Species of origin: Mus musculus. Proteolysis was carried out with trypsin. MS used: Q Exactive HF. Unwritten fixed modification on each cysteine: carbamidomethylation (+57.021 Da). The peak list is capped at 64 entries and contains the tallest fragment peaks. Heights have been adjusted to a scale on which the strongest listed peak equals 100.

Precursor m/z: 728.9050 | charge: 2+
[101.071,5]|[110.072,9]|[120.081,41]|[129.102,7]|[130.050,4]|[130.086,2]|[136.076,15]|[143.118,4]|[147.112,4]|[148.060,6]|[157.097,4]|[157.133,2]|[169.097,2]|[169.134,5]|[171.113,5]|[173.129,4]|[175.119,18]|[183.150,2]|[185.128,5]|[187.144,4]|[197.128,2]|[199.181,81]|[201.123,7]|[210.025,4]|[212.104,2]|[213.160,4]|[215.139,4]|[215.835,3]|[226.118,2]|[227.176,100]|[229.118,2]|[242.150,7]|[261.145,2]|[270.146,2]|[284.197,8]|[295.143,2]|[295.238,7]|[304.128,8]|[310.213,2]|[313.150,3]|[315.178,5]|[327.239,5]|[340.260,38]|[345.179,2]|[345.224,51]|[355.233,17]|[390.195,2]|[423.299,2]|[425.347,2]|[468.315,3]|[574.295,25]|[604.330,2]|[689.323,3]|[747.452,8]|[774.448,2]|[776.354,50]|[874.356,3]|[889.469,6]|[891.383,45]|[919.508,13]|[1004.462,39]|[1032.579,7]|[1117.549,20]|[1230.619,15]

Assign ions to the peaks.
143.118 is GI-CO internal, 171.113 is GI internal, 175.119 is y1, 199.181 is a2, 201.123 is LD-CO internal, 227.176 is b2, 229.118 is LD internal, 340.260 is b3, 345.224 is y3, 574.295 is y5, 689.323 is y6, 776.354 is y7, 874.356 is y8-NH3, 891.383 is y8, 1004.462 is y9, 1117.549 is y10

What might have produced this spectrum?
IILLLDSDNDGIR (prob. 99%)

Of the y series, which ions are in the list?
y1, y3, y5, y6, y7, y8, y9 and y10.

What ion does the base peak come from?
For m/z 227.176, the assignment is b2: the first 2 residues (II), charge 1+.

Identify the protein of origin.
Symplekin (Sympk, Q80X82), residues 168 to 180.

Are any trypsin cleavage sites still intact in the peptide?
No missed cleavages.